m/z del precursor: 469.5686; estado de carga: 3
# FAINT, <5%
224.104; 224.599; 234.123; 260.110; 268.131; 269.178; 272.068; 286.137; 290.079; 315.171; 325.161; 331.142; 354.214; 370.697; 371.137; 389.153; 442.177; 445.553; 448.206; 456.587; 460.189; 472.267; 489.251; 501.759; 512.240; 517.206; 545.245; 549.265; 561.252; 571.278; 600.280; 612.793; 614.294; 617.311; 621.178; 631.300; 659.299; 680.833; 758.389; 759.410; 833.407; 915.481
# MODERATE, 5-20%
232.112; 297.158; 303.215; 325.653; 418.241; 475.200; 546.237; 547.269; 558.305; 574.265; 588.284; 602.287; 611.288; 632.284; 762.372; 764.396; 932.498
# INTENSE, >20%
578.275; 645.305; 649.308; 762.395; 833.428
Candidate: GKEC(+57.02)VAIAC(+57.02)DKR
Confidence: 0.99
Lower-ranked matches: none in contention
Calculated mass: 1405.6806 Da
Precursor error: +2.4 ppm
Cleavages seen: 9 of 11
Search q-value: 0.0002
Order not shown by the fragments: G1-K2, K11-R12
Peak identities: 303.215 y2, 418.241 y3, 578.275 y4, 649.308 y5, 325.161 y5^2, 762.395 y6, 833.428 y7, 932.498 y8, 611.288 y10^2, 315.171 b3, 475.200 b4, 574.265 b5, 645.305 b6, 758.389 b7, 561.252 y4-NH3, 631.300 y5-H2O, 632.284 y5-NH3, 915.481 y8-NH3, 602.287 y10-H2O^2, 297.158 b3-H2O, 370.697 b7-H2O^2, 617.311 a6, 232.112 int C(+57.02)V-CO, 260.110 int C(+57.02)V, 290.079 int EC(+57.02), 331.142 int C(+57.02)VA, 371.137 int EC(+57.02)V-H2O, 389.153 int EC(+57.02)V, 460.189 int EC(+57.02)VA

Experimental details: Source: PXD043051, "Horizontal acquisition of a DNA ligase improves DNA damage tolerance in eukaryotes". Source organism: Adineta vaga. Conditions of this sample: material: whole animal soluble protein extract. Protein digestion was performed with trypsin. Acquisition instrument: timsTOF Pro.